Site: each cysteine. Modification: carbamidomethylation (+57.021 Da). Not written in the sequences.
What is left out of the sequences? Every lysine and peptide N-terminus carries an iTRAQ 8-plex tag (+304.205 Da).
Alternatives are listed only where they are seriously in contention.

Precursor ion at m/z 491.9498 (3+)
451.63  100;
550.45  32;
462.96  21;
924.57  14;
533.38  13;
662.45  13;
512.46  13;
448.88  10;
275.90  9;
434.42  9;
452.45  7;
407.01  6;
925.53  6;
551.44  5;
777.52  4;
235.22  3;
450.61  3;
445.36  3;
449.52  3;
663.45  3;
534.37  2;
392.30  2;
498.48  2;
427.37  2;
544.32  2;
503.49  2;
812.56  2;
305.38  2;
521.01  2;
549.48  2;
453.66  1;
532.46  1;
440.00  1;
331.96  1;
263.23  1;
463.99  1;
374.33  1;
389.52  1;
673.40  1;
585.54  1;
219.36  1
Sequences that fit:
  EDLDVFK (confidence 0.80)
  EDLDFVK (confidence 0.15)
The peaks leave doubt about the order of one residue pair.
Measured neutral mass: 1472.828 Da
Labelled peaks, assuming the first:
y(4)^2	407.01
b(1) or y(1)-NH3	434.42
y(1)	451.63
y(1) 13C	452.45
b(3)	662.45
b(3) 13C	663.45
b(4)	777.52

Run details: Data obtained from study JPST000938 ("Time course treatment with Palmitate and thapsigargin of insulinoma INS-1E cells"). The sample was obtained from Rattus rattus. Sample details: material: INS-1E insulinoma cells; strain: INS-1E. Enzymatic digestion was performed using trypsin. Note that the data were acquired on LTQ Orbitrap Velos with CID fragmentation. Fragment tolerance: 0.5 m/z.